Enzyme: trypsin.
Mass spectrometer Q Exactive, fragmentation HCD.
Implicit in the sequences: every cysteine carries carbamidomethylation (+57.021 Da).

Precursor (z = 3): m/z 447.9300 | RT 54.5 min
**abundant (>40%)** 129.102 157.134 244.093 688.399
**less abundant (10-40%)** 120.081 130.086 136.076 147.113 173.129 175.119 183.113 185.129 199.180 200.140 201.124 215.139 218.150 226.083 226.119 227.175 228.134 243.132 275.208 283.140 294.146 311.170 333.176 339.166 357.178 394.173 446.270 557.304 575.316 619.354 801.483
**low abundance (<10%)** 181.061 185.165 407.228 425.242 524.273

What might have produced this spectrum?
ALENLILEGNKK
Estimated confidence: secure, 99%

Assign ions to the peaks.
y1 (147.113), y2 (275.208), y4 (446.270), y5 (575.316), y6 (688.399), y7 (801.483), b2 (185.129), y1-H2O (129.102), y1-NH3 (130.086), y5-H2O (557.304), b5-NH3 (524.273), a2 (157.134), int(LEN-H2O) (339.166), int(LEN) (357.178)